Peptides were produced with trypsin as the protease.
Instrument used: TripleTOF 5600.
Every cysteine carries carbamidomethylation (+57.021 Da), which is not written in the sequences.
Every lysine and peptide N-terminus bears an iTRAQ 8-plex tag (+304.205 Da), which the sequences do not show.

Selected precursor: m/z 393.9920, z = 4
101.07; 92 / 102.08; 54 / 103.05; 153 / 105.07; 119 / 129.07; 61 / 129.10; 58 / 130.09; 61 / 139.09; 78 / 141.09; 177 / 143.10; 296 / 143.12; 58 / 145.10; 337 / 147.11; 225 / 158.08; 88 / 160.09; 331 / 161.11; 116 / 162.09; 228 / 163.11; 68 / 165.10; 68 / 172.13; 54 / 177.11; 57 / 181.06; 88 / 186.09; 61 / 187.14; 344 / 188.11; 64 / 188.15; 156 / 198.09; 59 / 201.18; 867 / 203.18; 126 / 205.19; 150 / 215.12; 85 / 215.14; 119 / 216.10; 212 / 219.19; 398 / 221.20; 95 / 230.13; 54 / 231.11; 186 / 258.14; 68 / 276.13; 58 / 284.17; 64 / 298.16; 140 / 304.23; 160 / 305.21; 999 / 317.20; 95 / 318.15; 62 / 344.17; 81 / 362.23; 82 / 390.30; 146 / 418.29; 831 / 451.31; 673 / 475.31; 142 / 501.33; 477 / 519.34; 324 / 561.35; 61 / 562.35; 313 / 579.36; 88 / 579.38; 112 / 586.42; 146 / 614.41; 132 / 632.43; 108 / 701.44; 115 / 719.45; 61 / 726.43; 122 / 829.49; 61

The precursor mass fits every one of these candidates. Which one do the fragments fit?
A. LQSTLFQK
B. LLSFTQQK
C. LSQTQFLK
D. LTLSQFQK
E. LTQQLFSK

D
The b and y ions that match come to 4 for A, 3 for B, 2 for C, 7 for D and 3 for E.

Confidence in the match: 99%
Peak annotations:
intact tag	305.21
b1	418.29
y1	451.31
b2-H2O	501.33
b2	519.34
y2-NH3	562.35
a1	390.30
b3-H2O	614.41
y3	726.43
b4-H2O	701.44
y2	579.38
b3	632.43
b4	719.45
b5-H2O	829.49